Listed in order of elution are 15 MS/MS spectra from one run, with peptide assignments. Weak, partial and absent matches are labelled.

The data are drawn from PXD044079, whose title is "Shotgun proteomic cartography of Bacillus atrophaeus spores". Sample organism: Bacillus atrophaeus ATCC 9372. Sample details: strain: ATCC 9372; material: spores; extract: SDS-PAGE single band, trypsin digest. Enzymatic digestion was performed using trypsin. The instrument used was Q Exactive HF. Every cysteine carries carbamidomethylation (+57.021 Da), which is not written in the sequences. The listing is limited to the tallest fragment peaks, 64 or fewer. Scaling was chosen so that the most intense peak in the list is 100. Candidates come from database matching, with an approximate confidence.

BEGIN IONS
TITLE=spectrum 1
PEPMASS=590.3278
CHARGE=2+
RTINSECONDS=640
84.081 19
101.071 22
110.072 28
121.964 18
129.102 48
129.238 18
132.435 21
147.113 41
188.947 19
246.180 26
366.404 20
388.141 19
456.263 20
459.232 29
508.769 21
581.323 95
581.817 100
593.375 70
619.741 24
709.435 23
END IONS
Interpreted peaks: nothing assigned
Peptide matches: no confident match

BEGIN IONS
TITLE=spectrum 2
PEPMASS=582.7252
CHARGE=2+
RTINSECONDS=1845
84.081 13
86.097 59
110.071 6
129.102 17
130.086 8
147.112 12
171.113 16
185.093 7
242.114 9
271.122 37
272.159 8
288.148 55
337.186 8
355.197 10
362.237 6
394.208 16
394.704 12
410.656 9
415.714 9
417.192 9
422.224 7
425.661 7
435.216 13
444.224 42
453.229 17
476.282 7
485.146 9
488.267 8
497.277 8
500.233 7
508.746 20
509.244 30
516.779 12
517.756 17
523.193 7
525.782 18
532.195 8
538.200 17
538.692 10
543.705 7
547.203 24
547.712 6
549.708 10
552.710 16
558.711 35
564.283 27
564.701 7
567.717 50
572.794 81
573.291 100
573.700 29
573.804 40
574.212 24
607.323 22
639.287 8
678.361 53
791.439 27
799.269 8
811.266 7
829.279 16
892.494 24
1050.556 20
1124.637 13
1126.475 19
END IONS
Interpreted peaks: nothing assigned
Peptide matches: no confident match
Part of the spectrum fits: IGTTLAMNSKK [z=2] - y(1) 147.112, b(2) 171.113, b(3) 272.159, y(3) 362.237, y(4) 476.282, y(5) 607.323, y(6) 678.361, y(7) 791.439, y(8) 892.494, y(10) 1050.556

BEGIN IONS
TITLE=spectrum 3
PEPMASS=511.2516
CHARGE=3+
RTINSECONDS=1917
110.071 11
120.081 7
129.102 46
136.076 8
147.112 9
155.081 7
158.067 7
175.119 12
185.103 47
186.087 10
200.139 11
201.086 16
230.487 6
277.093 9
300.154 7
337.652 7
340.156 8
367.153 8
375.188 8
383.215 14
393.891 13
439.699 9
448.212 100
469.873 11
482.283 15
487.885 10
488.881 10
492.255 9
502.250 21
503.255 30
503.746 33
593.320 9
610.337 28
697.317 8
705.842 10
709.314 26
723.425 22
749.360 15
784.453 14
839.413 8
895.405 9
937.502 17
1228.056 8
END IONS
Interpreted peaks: nothing assigned
Peptide matches: none found

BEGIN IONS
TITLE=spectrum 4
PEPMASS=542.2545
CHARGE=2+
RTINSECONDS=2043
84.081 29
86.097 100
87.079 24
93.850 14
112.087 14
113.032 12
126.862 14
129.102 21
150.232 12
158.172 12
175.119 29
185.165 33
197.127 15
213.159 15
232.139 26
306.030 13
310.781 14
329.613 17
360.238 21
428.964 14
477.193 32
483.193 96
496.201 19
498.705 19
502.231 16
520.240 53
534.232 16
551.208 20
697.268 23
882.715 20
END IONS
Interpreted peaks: nothing assigned
Peptide matches: not identified

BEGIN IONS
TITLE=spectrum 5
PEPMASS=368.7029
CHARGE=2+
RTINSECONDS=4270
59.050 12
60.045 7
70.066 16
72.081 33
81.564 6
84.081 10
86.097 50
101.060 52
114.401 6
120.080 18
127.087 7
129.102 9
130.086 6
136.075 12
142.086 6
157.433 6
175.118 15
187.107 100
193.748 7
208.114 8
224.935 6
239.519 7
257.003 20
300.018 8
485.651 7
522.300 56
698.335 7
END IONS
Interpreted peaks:
129.102	y(1)-H2O
130.086	y(1)-NH3
84.081	imm(K-NH3)
120.080	imm(F)
Peptide matches:
1) KGAADFK | tentative, 45%
2) another sequence or form | tentative, 55%

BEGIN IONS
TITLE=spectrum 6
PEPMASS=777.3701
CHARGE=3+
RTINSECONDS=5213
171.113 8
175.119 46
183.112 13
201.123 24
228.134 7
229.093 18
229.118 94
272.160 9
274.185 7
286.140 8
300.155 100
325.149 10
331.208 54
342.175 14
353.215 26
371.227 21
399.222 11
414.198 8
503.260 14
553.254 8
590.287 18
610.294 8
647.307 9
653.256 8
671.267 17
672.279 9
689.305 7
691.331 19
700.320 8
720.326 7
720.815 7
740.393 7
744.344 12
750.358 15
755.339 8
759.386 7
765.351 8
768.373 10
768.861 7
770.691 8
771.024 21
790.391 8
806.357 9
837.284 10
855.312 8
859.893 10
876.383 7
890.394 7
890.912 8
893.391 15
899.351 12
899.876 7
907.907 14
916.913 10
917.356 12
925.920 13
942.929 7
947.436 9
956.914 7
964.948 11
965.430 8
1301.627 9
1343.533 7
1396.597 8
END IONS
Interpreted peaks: nothing assigned
Peptide matches: no peptide assigned

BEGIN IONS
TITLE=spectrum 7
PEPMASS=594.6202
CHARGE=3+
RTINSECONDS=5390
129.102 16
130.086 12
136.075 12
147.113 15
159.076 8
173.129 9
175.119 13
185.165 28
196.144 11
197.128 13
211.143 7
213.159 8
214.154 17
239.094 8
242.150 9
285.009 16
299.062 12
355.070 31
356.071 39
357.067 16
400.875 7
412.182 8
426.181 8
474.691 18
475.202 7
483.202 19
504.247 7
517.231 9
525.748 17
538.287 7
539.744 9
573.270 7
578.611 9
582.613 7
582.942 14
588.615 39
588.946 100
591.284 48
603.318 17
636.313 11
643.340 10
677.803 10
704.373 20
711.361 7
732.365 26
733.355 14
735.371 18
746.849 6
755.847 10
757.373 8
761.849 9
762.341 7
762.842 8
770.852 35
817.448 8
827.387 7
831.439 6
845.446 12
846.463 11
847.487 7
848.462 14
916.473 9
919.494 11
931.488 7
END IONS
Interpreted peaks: nothing assigned
Peptide matches: no confident match

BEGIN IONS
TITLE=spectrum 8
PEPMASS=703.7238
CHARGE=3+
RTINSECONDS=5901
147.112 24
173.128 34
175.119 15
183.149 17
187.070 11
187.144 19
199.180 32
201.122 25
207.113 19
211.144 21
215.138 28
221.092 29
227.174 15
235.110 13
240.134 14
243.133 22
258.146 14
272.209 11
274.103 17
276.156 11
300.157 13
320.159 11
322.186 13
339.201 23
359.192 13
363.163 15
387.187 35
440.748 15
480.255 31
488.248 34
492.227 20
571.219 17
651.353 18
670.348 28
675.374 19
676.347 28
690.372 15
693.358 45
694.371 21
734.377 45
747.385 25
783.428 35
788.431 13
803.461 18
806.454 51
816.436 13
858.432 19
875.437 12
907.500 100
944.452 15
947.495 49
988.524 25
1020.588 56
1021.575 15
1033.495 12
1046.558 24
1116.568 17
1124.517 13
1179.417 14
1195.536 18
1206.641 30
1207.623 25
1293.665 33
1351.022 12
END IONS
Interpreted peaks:
147.112	y(1) +K
276.156	y(2) +E
492.227	y(4) +SE
676.347	y(6) +AI
747.385	y(7) +A
875.437	y(8) +Q
988.524	y(9) +L
670.348	b(6)
783.428	b(7) +I
440.748	b(8)^2 +P
258.146	y(2)-H2O
387.187	y(3)-H2O
339.201	int QIP
Peptide matches:
1) NGKEIQIPIQLQAAISEEK | firm, 99%
Chemical formula: C92H157N25O31
Bond coverage: 10 of 18
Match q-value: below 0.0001
Protein's organism: Bacillus atrophaeus
Residues whose order the peaks leave open: N1-Q6, I9-Q10, A14-I15, S16-E17

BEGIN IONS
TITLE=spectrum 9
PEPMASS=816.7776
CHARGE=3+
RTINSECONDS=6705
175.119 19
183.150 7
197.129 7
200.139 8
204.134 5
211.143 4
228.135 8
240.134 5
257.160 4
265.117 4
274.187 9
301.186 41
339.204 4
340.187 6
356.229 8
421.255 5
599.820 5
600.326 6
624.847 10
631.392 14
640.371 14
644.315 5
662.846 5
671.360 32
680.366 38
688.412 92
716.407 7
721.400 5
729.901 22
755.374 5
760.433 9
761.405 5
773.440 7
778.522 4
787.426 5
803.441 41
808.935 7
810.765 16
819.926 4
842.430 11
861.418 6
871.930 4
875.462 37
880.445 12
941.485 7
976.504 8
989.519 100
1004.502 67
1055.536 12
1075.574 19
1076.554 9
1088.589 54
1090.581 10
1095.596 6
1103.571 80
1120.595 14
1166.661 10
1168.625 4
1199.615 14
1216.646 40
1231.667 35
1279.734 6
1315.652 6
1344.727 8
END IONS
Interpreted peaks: nothing assigned
Peptide matches: no peptide assigned

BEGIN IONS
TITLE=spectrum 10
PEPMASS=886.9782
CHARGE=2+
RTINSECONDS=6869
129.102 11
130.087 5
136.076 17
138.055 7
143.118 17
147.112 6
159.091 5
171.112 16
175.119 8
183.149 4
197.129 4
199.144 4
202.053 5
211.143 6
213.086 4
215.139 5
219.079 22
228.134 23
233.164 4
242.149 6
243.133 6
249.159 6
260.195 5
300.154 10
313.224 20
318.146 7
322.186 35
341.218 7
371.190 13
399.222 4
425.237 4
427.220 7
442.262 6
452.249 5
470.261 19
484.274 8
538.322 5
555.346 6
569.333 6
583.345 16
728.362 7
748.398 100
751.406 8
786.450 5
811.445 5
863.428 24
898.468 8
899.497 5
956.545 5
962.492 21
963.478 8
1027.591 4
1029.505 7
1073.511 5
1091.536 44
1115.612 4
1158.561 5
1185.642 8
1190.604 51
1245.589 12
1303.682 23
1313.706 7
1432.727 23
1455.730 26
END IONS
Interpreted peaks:
175.119	y(1) +R
322.186	y(2) +F
748.398	y(6)
863.428	y(7) +D
962.492	y(8) +V
1091.536	y(9) +E
1190.604	y(10) +V
1303.682	y(11) +I
1432.727	y(12) +E
171.112	b(2) +VA
228.134	b(3) +G
341.218	b(4) +I
470.261	b(5) +E
583.345	b(6) +I
452.249	b(5)-H2O
143.118	a(2)
313.224	a(4)
442.262	a(5)
555.346	a(6)
197.129	int TL-H2O
213.086	int DP
215.139	int TL
242.149	int AGI
243.133	int IE
300.154	int GIE
371.190	int AGIE
427.220	int DPTL
Peptide matches:
1) VAGIEIVEVDPTLDFR | firm, 99%
Chemical formula: C80H129N19O26
Bond coverage: 11 of 15
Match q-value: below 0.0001
Protein's organism: Bacillus atrophaeus
Residues whose order the peaks leave open: V1-A2, P11-D14
Probable co-eluting peptide: AM(ox)VPLSEMFGYATALR [z=2] - b(2) 219.079, b(3) 318.146, y(7) 751.406, y(10) 1158.561, y(11) 1245.589, y(13) 1455.730

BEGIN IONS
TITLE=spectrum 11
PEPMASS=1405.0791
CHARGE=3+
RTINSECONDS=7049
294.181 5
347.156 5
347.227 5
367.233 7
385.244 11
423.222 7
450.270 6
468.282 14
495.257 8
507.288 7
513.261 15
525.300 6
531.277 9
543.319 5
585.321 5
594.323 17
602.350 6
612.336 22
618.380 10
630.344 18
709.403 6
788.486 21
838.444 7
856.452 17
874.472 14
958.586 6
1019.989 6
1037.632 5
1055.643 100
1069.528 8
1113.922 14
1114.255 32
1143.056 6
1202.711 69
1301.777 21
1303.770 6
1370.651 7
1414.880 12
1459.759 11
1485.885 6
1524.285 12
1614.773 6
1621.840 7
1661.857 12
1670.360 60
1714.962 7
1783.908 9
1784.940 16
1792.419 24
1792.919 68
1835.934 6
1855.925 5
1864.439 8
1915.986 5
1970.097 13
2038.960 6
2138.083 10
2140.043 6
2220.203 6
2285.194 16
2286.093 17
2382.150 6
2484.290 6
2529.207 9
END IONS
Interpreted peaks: nothing assigned
Peptide matches: none found

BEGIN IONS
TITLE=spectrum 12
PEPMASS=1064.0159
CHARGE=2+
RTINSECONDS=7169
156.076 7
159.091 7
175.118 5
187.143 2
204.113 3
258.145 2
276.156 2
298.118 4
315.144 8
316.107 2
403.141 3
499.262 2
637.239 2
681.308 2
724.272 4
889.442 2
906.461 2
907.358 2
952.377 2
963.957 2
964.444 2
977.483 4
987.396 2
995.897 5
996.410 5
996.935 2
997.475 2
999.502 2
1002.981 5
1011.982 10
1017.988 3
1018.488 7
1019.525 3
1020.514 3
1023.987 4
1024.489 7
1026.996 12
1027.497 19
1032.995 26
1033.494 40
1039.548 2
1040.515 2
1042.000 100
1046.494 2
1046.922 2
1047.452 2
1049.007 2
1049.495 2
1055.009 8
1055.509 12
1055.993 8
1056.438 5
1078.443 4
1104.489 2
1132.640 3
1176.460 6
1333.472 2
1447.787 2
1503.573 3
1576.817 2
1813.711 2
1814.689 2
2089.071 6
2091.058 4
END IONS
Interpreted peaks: nothing assigned
Peptide matches: no reliable match

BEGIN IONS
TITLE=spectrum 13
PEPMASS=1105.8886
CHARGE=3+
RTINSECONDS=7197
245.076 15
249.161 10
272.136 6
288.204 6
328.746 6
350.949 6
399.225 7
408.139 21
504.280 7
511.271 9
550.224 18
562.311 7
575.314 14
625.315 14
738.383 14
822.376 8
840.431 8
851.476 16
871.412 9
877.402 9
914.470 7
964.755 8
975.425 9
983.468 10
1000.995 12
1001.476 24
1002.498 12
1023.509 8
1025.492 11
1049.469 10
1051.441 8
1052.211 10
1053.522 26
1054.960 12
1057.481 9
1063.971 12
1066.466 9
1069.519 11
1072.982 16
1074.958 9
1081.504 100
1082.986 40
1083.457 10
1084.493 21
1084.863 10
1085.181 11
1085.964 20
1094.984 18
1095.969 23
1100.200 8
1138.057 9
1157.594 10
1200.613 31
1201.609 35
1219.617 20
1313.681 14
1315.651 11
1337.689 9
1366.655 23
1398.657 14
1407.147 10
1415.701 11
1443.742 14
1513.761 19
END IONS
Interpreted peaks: nothing assigned
Peptide matches: unknown

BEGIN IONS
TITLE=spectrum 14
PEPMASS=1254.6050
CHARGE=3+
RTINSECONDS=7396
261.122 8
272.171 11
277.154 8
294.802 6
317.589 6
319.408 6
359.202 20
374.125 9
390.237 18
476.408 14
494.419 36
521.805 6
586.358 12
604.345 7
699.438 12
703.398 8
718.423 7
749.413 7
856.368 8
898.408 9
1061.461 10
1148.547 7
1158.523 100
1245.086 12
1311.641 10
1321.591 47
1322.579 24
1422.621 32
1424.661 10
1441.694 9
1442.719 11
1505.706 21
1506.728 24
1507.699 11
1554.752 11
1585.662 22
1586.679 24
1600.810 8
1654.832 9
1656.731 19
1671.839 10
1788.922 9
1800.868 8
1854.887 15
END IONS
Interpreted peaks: nothing assigned
Peptide matches: unknown

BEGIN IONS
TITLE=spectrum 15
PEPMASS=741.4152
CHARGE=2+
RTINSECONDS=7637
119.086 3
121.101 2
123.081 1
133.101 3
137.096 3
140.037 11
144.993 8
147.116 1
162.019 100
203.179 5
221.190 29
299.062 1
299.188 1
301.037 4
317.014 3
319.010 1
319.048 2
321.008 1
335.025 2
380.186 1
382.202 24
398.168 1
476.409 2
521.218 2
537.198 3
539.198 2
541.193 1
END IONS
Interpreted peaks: nothing assigned
Peptide matches:
1) GVNHIYQALKPGGK | speculative, 30%
2) another sequence or form | fair, 70%